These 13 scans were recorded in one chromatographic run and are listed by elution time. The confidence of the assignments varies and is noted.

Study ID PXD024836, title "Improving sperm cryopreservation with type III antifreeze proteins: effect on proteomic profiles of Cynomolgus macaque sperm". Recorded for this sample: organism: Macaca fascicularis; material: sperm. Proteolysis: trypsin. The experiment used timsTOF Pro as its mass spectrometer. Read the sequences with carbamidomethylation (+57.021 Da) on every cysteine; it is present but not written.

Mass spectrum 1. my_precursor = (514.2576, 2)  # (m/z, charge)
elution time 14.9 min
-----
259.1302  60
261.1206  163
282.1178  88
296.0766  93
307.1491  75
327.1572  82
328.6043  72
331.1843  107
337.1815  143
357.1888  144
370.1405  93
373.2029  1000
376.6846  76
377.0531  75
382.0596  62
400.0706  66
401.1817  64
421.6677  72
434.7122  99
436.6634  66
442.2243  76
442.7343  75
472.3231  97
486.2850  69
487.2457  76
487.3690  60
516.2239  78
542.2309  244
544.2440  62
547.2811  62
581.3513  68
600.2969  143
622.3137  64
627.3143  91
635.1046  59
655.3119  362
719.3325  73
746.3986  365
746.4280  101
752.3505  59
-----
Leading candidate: SGHPYLPEK
Confidence in the match: probable, 95%
Formula: C47H70N12O14 | Intensity explained: 52% | Precursor neutral mass: 1026.501 Da | Peptide ends: one end was not made by the enzyme | Order not fixed by the main ion series: S1-H3, P4-Y5, E8-K9
Annotation:
int. PY 261.12
b3 282.12
y3 373.20
b7++ 376.68
y4 486.29
b5 542.23
int. PYLPE 600.30
a6 627.31
b6 655.31
y6 746.40

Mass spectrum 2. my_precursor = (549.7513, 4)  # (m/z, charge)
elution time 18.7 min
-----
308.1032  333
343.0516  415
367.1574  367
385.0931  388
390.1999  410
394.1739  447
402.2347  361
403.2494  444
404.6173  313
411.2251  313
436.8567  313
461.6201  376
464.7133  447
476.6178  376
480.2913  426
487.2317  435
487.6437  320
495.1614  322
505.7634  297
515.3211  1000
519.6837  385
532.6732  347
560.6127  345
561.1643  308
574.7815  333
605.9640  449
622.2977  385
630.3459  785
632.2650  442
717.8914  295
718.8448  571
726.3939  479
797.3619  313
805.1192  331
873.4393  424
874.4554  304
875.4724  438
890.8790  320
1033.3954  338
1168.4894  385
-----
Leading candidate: GCYHLETSTHHFLSHVDR
Confidence in the match: outside chance, 35%
Runners-up: another sequence or form - favoured, 65%
Precursor neutral mass: 2194.976 Da
Annotation:
y8++ 505.76
y15+++ 605.96
y12++ 718.84
y6 726.39
b10-H2O 1168.49

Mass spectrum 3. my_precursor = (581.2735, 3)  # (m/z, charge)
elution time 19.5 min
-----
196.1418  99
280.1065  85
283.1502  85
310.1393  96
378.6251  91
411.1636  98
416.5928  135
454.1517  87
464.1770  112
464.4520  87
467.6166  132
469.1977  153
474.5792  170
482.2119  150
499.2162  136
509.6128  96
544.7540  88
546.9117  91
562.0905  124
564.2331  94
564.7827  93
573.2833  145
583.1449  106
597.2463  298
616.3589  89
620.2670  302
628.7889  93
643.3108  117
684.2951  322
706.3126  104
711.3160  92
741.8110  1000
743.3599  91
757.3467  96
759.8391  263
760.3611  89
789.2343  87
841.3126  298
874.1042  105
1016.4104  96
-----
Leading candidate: QIEED[-18.0106]EDREIQDIK
Confidence in the match: outside chance, 25%
Runners-up: QIE[-18.0106]EDEDREIQDIK - outside chance, 20%; QIEE[-18.0106]DEDREIQDIK - outside chance, 20%; another sequence or form - outside chance, 35%
The fragments leave the site open.
Precursor neutral mass: 1740.799 Da
Annotation for the first candidate:
b4-H2O 482.21
b8++ 499.22
y9-NH3++ 564.78
y9++ 573.28
b5 597.25
y5 616.36
b10++ 620.27
b11++ 684.30
b12++ 741.81
b7 841.31

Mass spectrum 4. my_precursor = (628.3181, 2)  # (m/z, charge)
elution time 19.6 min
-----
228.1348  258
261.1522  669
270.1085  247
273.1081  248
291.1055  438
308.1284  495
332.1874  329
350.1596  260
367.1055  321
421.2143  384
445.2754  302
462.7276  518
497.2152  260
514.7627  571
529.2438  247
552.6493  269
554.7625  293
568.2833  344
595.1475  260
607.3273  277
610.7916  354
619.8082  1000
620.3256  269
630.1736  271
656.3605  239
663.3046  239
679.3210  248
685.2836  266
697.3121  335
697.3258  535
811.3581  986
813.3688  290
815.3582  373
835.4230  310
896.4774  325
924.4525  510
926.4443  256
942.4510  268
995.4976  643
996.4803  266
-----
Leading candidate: HST[-18.0106]IFENLANK
Confidence in the match: uncertain, 50%
Runners-up: HS[-18.0106]TIFENLANK - outside chance, 35%; another sequence or form - outside chance, 15%
The fragments leave the site open.
Precursor neutral mass: 1254.622 Da
Annotation for the first candidate:
y2 261.15
b3 308.13
y3 332.19
b4 421.21
y4 445.28
b8++ 462.73
b5 568.28
precursor-NH3++ 619.81
b6-H2O 679.32
b6 697.33
b7 811.36
y7 835.42
b8 924.45
b9 995.50

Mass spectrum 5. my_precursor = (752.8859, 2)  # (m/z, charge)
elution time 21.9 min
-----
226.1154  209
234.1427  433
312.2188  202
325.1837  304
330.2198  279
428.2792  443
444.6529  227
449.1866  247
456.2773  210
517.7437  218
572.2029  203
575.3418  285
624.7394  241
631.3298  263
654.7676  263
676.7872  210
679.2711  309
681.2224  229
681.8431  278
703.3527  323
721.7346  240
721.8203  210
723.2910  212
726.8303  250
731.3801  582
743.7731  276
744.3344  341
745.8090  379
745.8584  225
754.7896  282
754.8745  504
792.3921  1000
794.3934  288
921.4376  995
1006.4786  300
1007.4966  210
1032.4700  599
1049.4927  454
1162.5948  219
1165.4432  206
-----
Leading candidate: VGSVLQEGCGK[+43.0058]ISK
Confidence in the match: favoured, 80%
Runners-up: another sequence or form - outside chance, 20%
Precursor neutral mass: 1503.757 Da
Annotation:
b3-H2O 226.12
y2 234.14
b4-H2O 325.18
b5 456.28
y5 575.34
y11++ 631.33
y13++ 703.35
y7 792.39
y8 921.44
y9-NH3 1032.47
y9 1049.49

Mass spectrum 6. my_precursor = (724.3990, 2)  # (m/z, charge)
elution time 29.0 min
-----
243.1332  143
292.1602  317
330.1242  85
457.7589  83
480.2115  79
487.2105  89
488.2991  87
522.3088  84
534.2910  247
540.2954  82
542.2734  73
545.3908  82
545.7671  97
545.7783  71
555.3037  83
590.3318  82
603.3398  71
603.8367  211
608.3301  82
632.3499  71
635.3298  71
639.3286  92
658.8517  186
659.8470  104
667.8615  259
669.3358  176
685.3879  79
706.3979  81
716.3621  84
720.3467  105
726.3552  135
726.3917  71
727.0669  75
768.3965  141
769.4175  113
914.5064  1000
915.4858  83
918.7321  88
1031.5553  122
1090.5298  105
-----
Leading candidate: LEYKPTVEEIVK
Confidence in the match: uncertain, 60%
Runners-up: another sequence or form - uncertain, 40%
Precursor neutral mass: 1446.783 Da
Annotation:
b2 243.13
y8++ 457.76
y4 488.30
b4 534.29
y10++ 603.34
y11-H2O++ 658.85
y11++ 667.86
y8 914.51

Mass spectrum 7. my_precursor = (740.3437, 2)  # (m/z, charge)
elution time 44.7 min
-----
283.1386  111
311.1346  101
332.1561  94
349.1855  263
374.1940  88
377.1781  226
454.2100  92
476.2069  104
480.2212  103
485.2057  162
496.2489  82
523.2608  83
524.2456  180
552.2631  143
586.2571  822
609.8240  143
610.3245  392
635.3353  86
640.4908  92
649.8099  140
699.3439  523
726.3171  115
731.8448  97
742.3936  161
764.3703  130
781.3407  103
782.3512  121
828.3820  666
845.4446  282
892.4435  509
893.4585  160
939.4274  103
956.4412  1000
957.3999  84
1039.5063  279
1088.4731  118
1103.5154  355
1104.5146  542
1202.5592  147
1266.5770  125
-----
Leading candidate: AAAYFQELTM[+15.9949]YR
Confidence in the match: secure, 99%
Formula: C67H98N16O20S | Intensity explained: 63% | Precursor neutral mass: 1478.673 Da | Peptide ends: one end was not made by the enzyme | Order not fixed by the main ion series: M10-R12
Annotation:
int. YF 311.13
a4 349.19
b4 377.18
y3 485.21
a5 496.25
b5 524.25
y8++ 552.26
y4 586.26
y5 699.34
precursor-NH3++ 731.84
b7 781.34
y6 828.38
y7-CH4SO 892.44
y7-NH3 939.43
y7 956.44
y8-CH4SO 1039.51
y8 1103.52
y9 1266.58

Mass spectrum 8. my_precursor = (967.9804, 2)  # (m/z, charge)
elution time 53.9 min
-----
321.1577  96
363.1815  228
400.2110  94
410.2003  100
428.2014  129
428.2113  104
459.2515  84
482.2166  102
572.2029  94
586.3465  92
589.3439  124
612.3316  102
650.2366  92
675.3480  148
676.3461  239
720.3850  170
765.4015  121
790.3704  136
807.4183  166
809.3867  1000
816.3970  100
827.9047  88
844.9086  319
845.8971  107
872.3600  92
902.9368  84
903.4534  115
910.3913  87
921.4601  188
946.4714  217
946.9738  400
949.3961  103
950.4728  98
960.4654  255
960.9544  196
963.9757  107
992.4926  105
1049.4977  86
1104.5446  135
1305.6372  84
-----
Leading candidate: LQADIACK[+43.0058]ANSMLLDTK
Confidence in the match: probable, 90%
Formula: C80H139N23O28S2 | Intensity explained: 23% | Precursor neutral mass: 1933.946 Da | Order not fixed by the main ion series: L1-D4, I5-A6, C7-K8, D15-K17
Annotation:
y3 363.18
a4 400.21
b4-H2O 410.20
b4 428.21
y5 589.34
b6 612.33
y6 720.39
y7 807.42
y8-H2O 903.45
y8 921.46
y9 992.49

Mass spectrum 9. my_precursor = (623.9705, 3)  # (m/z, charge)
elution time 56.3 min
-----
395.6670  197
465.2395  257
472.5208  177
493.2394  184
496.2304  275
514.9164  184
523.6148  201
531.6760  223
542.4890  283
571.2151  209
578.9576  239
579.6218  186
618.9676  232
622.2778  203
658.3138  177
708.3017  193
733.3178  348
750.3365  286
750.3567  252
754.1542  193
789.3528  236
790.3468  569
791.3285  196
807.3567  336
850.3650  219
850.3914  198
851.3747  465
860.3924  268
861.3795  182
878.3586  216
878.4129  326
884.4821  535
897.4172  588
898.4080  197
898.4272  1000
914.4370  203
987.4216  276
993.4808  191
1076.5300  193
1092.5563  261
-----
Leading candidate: unassigned
Precursor neutral mass: 1868.890 Da

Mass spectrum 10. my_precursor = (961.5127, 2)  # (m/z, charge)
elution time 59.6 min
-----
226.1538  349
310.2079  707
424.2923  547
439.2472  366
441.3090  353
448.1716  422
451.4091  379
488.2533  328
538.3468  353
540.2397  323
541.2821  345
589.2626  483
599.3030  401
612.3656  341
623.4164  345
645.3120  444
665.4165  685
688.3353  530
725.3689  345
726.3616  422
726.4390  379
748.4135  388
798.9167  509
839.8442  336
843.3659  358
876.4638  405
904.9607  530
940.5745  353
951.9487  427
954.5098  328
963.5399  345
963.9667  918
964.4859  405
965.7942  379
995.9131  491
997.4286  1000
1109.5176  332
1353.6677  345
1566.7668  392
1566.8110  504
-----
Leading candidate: LTLLQGVHQGAGFQDIPK
Confidence in the match: outside chance, 35%
Runners-up: VSSLTAQLESTKEMLRK via the M+1 peak - outside chance, 15%; another sequence or form - uncertain, 50%
More than one peptide fits the precursor and some of the fragments.
Precursor neutral mass: 1921.011 Da
Annotation for the first candidate:
y2-H2O 226.15
b3-H2O 310.21
b4 441.31
y11++ 599.30
y13 1353.67

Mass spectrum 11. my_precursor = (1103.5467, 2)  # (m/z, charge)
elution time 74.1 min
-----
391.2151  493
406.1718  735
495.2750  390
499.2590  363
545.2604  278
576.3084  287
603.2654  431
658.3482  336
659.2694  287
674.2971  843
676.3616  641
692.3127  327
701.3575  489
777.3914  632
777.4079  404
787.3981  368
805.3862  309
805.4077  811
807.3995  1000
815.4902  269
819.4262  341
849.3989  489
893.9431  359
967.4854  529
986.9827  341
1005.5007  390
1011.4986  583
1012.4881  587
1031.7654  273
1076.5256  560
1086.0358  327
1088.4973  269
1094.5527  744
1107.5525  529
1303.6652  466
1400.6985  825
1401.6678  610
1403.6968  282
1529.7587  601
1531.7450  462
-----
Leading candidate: ALSFGSLEPNLAGEMINQVSK via the M+1 peak
Confidence in the match: probable, 90%
Formula: C96H157N25O32S | Intensity explained: 38% | Precursor neutral mass: 2205.079 Da (M+1 peak) | Order not fixed by the main ion series: A1-S3, G5-L7, N10-L11, G13-E14, M15-K21
Annotation:
b7-H2O 658.35
b7 676.36
a8 777.41
b8-H2O 787.40
b8 805.41
y7 819.43
y17++ 893.94
y18++ 967.49
y9 1005.50
y10 1076.53
precursor-NH3++ 1094.55
y12 1303.67
y13 1400.70
y14 1529.76

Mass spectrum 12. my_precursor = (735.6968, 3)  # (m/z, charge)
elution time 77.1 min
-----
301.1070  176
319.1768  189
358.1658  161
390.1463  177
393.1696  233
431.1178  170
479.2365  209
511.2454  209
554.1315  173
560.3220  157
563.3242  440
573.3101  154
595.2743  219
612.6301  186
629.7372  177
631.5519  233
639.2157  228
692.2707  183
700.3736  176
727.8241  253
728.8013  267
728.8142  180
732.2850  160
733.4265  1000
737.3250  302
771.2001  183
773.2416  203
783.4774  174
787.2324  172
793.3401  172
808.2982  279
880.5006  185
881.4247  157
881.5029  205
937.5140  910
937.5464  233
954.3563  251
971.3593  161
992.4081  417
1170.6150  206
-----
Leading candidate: AIYENTQDGYIGFGLFQIR
Confidence in the match: uncertain, 60%
Runners-up: another sequence or form - uncertain, 40%
Precursor neutral mass: 2204.069 Da
Annotation:
y4 563.32
y6 733.43
y7 880.50
y7 isotope 881.50
y8 937.51

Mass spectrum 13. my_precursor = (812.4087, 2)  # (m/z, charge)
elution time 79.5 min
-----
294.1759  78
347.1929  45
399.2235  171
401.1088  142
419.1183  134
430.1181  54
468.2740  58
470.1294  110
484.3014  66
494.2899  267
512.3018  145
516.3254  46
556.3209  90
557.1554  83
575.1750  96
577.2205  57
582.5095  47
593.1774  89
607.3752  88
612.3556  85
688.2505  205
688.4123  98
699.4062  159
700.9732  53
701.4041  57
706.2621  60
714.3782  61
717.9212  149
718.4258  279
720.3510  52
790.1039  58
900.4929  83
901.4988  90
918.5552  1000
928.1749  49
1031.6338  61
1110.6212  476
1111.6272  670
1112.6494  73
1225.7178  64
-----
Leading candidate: EECSSIPTLLSLFK
Confidence in the match: probable, 90%
Formula: C72H118N16O24S | Intensity explained: 42% | Precursor neutral mass: 1622.803 Da | Peptide ends: one end was not made by the enzyme | Order not fixed by the main ion series: E1-C3, P7-L9, S11-L12, F13-K14
Annotation:
y2 294.18
b3-H2O 401.11
b3 419.12
y4 494.29
int. PTLLS 512.30
y9++ 516.33
b5-H2O 575.18
b5 593.18
y5 607.38
b6-H2O 688.25
b6 706.26
y8 918.56
y9 1031.63